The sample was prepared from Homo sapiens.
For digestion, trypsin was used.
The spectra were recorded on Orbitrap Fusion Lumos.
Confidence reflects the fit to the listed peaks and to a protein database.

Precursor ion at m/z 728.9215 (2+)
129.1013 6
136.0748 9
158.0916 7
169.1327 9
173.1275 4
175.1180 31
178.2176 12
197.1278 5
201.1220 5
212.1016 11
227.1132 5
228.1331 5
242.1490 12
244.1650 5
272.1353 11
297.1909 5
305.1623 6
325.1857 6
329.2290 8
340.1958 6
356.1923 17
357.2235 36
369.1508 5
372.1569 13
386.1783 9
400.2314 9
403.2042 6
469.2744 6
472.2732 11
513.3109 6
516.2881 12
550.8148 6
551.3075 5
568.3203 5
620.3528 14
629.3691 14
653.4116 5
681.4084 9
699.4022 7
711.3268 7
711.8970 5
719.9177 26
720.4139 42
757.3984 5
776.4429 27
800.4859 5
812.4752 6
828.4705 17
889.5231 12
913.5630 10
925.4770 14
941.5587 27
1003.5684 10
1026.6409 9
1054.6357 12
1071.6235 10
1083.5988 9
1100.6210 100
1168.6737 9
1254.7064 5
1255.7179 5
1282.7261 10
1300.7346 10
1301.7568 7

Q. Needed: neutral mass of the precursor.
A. Subtract 1.00728 from the m/z and multiply the result by 2: 1455.828 Da.

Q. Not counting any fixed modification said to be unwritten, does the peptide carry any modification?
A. Modifications to report: none.

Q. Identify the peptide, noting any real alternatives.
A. LSRPNIFILNNR
Estimated probability: 99%

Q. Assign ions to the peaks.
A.
mz,ion
175.1180,y1
403.2042,y3
516.2881,y4
629.3691,y5
776.4429,y6
889.5231,y7
1003.5684,y8
1100.6210,y9
550.8148,y9^2+
201.1220,b2
357.2235,b3
568.3203,b5
681.4084,b6
828.4705,b7
941.5587,b8
1054.6357,b9
1168.6737,b10
1282.7261,b11
158.0916,y1-NH3
272.1353,y2-NH3
386.1783,y3-NH3
1083.5988,y9-NH3
620.3528,y10-NH3^2+
340.1958,b3-NH3
173.1275,a2
329.2290,a3
653.4116,a6
913.5630,a8
1026.6409,a9
719.9177,prec-H2O^2+
720.4139,prec-NH3^2+
212.1016,PN internal
228.1331,NI internal
325.1857,PNI internal

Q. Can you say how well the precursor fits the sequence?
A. The error is -1.8 ppm relative to the theoretical m/z of 728.9228.

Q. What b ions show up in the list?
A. b2, b3, b5, b6, b7, b8, b9, b10 and b11.

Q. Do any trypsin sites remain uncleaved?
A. Count: 0.

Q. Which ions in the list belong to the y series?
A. y1, y3, y4, y5, y6, y7, y8 and y9.